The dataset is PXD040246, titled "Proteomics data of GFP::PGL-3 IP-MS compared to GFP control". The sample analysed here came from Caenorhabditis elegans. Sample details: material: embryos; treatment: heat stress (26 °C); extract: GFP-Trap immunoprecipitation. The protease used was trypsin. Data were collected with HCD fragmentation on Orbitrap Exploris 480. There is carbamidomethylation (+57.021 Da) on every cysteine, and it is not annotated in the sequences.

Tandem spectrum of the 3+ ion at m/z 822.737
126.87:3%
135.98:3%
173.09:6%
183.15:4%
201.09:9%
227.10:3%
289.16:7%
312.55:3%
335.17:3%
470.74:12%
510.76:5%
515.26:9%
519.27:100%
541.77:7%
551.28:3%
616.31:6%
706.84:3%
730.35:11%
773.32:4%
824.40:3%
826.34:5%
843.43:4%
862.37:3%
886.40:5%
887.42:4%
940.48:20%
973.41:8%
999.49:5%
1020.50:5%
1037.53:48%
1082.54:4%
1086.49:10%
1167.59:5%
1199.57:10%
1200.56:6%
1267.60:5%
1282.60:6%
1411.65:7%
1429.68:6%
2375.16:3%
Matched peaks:
a(2)	173.09
b(2)	201.09
int. EP	227.10
y(2)	289.16
y(8)++	470.74
y(9)-NH3++	510.76
y(4)	515.26
y(9)++	519.27
y(5)	616.31
y(6)	730.35
int. PEDHFF	773.32
b(7)	826.34
y(7)	843.43
y(8)	940.48
b(8)	973.41
y(17)++	1020.50
y(9)	1037.53
b(9)	1086.49
b(10)	1199.57
b(11)-H2O	1282.60
b(12)-H2O	1411.65
b(12)	1429.68
Sequence: AEPEDHFFLLTEPPLNTPENR
Reliability: 0.99
Also possible: none
Modifications: none; Explained intensity: 81%; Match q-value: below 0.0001; Source protein: Actin-related protein 3 (arx-1, Q9N4I0); Organism: Caenorhabditis elegans; Neutral mass: 2465.189 Da; Order taken from the database: A1-E2, P3-E4, D5-F7, T11-E12, P18-E19, N20-R21